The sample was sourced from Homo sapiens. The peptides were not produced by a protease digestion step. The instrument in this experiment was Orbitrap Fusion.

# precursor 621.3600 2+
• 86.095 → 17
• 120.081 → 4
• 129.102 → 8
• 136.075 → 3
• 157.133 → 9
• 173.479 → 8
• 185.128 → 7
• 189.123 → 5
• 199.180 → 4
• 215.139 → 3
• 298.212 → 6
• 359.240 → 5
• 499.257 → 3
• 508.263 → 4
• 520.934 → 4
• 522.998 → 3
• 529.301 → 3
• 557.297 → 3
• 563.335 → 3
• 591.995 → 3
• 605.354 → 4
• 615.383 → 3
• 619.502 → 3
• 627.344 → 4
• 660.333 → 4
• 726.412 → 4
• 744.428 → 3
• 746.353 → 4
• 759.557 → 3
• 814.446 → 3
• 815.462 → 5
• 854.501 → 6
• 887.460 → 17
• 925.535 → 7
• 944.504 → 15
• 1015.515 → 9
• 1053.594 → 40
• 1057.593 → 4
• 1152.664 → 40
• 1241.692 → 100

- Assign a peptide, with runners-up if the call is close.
  ALIEAEKVAQVA
Match probability: 0.99

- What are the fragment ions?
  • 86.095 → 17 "imm L/I"
• 120.081 → 4 "?"
• 129.102 → 8 "?"
• 136.075 → 3 "?"
• 157.133 → 9 "a2"
• 173.479 → 8 "?"
• 185.128 → 7 "b2"
• 189.123 → 5 "y2"
• 199.180 → 4 "?"
• 215.139 → 3 "?"
• 298.212 → 6 "b3"
• 359.240 → 5 "?"
• 499.257 → 3 "?"
• 508.263 → 4 "?"
• 520.934 → 4 "?"
• 522.998 → 3 "?"
• 529.301 → 3 "y10^2"
• 557.297 → 3 "?"
• 563.335 → 3 "?"
• 591.995 → 3 "?"
• 605.354 → 4 "?"
• 615.383 → 3 "y6"
• 619.502 → 3 "?"
• 627.344 → 4 "?"
• 660.333 → 4 "?"
• 726.412 → 4 "y7-H2O"
• 744.428 → 3 "y7"
• 746.353 → 4 "?"
• 759.557 → 3 "?"
• 814.446 → 3 "?"
• 815.462 → 5 "y8"
• 854.501 → 6 "b8"
• 887.460 → 17 "?"
• 925.535 → 7 "b9"
• 944.504 → 15 "y9"
• 1015.515 → 9 "?"
• 1053.594 → 40 "b10"
• 1057.593 → 4 "y10"
• 1152.664 → 40 "b11"
• 1241.692 → 100 "?"

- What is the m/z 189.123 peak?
  The peak at m/z 189.123 is the ion y2, which here means the last 2 residues (VA), charge 1+.

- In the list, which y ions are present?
  y2, y6, y7, y8, y9 and y10.